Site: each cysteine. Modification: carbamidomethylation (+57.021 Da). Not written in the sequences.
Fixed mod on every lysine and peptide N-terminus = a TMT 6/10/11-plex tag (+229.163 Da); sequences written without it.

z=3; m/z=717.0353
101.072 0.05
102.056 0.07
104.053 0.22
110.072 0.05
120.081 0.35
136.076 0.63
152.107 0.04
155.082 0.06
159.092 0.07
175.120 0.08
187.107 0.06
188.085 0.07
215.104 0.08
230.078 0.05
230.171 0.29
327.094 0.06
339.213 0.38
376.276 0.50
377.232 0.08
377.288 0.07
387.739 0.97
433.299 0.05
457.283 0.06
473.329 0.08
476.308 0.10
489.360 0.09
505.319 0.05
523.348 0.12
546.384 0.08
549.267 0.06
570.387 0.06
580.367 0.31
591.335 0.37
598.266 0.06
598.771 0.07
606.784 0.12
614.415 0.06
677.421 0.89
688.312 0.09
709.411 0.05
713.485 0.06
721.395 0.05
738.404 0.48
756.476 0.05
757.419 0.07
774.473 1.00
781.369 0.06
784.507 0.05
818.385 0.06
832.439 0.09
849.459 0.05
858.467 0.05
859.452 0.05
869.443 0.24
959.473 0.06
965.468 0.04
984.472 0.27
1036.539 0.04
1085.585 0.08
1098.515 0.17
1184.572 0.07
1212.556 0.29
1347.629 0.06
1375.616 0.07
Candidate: FVDFMDNNYPPGFK
How sure: near certain
Other candidates: nothing close
PTMs: only the fixed ones
Chemical formula: C96[13C]8H147N19[15N]2O26S
Share of listed intensity explained: 76%
Cleavages seen: 12 of 13
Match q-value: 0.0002
Source protein: Plasma alpha-L-fucosidase (Fuca2, Q6AYS4)
Protein positions: 78-91
Precursor neutral mass: 2148.084 Da
Ions assigned: immonium M 104.053; immonium F 120.081; immonium Y 136.076; internal PG 155.082; internal VD-CO 187.107; internal VD 215.104; internal DN 230.078; cleaved tag 230.171; y4++ 339.213; y1 376.276; y5++ 387.739; b2 476.308; y2 523.348; y3 580.367; b3 591.335; y4 677.421; b4 738.404; y5 774.473; b5 869.443; b6 984.472; b7 1098.515; b8 1212.556; a9 1347.629; b9 1375.616

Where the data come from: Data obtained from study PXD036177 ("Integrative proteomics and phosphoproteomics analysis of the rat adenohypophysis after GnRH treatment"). Derived from Rattus norvegicus. Sample conditions: material: adenohypophysis; multiplexed conditions: negative control and GnRH (gonadorelin) treated. The protease here was trypsin. MS2 spectra: HCD, acquired on Q Exactive HF.